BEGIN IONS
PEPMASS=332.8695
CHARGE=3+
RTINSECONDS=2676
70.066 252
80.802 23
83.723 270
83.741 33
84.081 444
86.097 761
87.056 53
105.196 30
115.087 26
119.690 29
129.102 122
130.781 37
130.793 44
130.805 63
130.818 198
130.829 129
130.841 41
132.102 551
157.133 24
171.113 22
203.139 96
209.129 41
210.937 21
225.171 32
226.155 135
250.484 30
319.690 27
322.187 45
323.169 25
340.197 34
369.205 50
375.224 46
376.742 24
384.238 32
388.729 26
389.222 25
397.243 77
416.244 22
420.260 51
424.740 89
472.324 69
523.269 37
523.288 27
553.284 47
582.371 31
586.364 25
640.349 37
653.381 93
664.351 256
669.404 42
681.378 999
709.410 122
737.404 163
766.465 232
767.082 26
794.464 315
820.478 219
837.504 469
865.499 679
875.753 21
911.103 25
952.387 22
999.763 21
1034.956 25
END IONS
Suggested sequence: KPNANRIAL
Posterior probability: 99%
PTMs: none
Elemental formula: C43H77N15O12
Monoisotopic mass: 995.5876 Da
Mass error: -0.9 ppm
Intensity explained: 71%
Bond coverage: 7 of 8
Protein's organism: Homo sapiens
Precursor neutral mass: 995.587 Da
Order taken from the database: K1-P2
Assignments: 70.066 -> Imm-P; 84.081 -> Imm-K-NH3; 86.097 -> Imm-L/I; 87.056 -> Imm-N; 132.102 -> y1; 203.139 -> y2; 209.129 -> b2-NH3; 226.155 -> b2; 322.187 -> b3-H2O; 323.169 -> b3-NH3; 340.197 -> b3; 388.729 -> b7-H2O++; 389.222 -> b7-NH3++; 424.740 -> b8-NH3++; 472.324 -> y4; 553.284 -> internal PNANR; 586.364 -> y5; 653.381 -> a6; 664.351 -> b6-NH3; 681.378 -> b6; 766.465 -> a7; 794.464 -> b7; 837.504 -> a8; 865.499 -> b8

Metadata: Material from Homo sapiens was analysed. The sample: material: lung tumor tissue; clinical group: non-small cell lung carcinoma; extract: MHC class I immunoprecipitation (W6/32), eluted peptides. No enzymatic digestion preceded the measurement of these peptides. MS used: orbitrap.